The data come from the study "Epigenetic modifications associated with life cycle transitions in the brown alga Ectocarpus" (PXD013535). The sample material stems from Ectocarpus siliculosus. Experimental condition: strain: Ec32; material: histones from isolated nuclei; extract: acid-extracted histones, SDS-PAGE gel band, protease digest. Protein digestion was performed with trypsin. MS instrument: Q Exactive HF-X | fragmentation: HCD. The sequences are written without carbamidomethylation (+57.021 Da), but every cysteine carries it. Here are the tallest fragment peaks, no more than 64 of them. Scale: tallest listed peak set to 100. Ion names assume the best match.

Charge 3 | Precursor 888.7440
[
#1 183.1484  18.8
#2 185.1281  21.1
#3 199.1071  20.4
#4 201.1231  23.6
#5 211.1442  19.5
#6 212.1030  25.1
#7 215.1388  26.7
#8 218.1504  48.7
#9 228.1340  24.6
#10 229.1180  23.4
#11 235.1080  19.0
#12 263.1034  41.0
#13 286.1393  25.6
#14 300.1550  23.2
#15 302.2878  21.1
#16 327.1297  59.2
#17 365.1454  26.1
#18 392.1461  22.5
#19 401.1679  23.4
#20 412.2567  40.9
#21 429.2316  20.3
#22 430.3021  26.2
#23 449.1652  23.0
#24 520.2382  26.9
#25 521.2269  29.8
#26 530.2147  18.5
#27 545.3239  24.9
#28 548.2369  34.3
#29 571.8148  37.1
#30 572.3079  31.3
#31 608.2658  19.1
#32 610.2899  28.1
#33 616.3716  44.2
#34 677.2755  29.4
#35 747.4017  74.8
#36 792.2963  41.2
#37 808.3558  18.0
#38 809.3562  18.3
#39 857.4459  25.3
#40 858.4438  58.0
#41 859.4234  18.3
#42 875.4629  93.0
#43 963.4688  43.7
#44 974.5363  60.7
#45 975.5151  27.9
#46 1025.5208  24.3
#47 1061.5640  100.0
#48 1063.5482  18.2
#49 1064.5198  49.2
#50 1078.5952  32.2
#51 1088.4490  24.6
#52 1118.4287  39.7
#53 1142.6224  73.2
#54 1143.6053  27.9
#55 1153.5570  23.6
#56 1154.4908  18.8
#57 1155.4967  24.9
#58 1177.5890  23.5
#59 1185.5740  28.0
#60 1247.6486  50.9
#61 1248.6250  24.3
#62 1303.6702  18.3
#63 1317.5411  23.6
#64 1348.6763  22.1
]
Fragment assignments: y10 = 1061.5640; y8 = 875.4629; y7 = 747.4017; y9 = 974.5363; internal DPN = 327.1297; y8-17 = 858.4438; y11 = 1247.6486; y2 = 218.1504; y6 = 616.3716; b7 = 792.2963; b2 = 263.1034; b10 = 1118.4287; b5 = 548.2369; b6 = 677.2755; a5 = 520.2382; y4 = 430.3021; internal EGV = 286.1393; y8-18 = 857.4459; internal PN = 212.1030; y5 = 545.3239; internal VQ = 228.1340; y2-17 = 201.1231; internal VE = 229.1180; internal DEGV = 401.1679; internal PTT = 300.1550; b4 = 449.1652; b3 = 392.1461; y12 = 1348.6763; internal PT = 199.1071; y8-18(2+) = 429.2316; a2 = 235.1080; b5-18 = 530.2147
Proposed sequence: FDEGVEDPNDPTTWSVQMADLVAK
Confidence: secure, 99%
PTMs: none | Formula: C116H174N28O42S | Calculated monoisotopic mass: 2663.2061 Da | Explained intensity: 58% | Backbone bonds with an ion: 17 of 23 | Neutral mass: 2663.210 Da